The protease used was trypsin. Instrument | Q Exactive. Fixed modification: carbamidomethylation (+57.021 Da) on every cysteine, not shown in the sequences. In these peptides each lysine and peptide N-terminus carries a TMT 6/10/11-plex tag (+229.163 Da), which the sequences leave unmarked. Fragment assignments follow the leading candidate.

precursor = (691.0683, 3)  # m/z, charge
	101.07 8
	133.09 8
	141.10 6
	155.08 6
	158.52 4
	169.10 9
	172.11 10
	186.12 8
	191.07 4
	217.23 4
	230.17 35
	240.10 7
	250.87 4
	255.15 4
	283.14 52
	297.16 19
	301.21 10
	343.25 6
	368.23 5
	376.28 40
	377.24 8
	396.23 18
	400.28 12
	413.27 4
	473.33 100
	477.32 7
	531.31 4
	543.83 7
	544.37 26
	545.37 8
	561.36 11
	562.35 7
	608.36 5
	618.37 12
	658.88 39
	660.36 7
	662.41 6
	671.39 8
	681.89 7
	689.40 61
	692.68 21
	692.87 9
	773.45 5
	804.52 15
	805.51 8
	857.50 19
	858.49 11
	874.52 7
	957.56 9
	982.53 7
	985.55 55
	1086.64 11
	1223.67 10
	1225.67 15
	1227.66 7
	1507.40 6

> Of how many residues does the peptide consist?
16 residues in total.

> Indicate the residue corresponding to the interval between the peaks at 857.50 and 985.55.
The interval measures 128.05 and matches glutamine (Q), residue mass 128.06.

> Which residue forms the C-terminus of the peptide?
Lysine, K.

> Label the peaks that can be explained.
y1 +K: 376.28
y2 +P: 473.33
y3 +A: 544.37
y5 +LF: 804.52
y8 +PGQ: 1086.64
y8++: 543.83
b1 +L: 343.25
b4 +SST: 618.37
b5 +A: 689.40
b7 +PA: 857.50
b8 +Q: 985.55
b5-H2O: 671.39
a8: 957.56
int(AP-CO): 141.10
int(PG): 155.08
int(AP): 169.10
int(QPG): 283.14
int(PAQ): 297.16
int(PGQL): 396.23
Imm-Q: 101.07
cleaved tag: 230.17

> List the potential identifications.
* LSSTAPAQPGQLFAPK (0.99)
Probable second peptide in the scan: AVMEIMTK (2+), giving b2 400.28, y2 477.32, b3 531.31, y3 608.36, b4 660.36, b5 773.45